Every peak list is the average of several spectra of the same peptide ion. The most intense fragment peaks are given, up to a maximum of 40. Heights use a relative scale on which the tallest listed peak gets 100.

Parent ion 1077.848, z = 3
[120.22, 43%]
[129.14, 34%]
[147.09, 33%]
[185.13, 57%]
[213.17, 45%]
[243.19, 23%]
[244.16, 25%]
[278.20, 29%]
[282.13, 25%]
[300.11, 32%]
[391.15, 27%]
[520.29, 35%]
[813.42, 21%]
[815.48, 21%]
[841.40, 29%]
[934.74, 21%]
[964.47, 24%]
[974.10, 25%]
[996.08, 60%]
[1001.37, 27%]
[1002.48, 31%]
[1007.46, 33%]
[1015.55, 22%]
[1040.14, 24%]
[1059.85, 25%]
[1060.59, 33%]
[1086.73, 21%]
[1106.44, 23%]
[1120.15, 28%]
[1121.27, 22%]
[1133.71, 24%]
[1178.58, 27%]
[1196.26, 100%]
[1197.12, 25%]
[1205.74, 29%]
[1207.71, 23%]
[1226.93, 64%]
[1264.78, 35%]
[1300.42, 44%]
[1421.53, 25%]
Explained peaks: y22++ = 1196.26, b23++ = 1226.93, y18++ = 996.08, a2 = 185.13, b2 = 213.17, b24++ = 1300.42, imm(F) = 120.22, y23++ = 1264.78, y4 = 520.29, y1-H2O = 129.14, y1 = 147.09, y27+++ = 1007.46, b3 = 300.11, b7 = 841.40, y2 = 278.20, y3 = 391.15, b26++ = 1421.53, b18++ = 974.10, b3-H2O = 282.13, b20++ = 1059.85, b21++ = 1133.71, b19-H2O++ = 1015.55, a7 = 813.42, y25-H2O+++ or y25-NH3+++ = 934.74, b15++ = 815.48
Best match: LVSLQYHPESSPGPHDSDTAFGEFIELMK
Confidence in the match: 99%
Molecular formula: C145H215N35O47S
Explained intensity: 70%
Bond coverage: 15 of 28
Order taken from the database: L1-V2, L4-Y6, P8-S11, P12-H15, D16-D18, T19-A20, G22-E23

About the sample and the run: Sampled organism(s): Zea mays. The experiment used HCD for fragmentation. The fragment scans are low resolution (about ±0.5 m/z).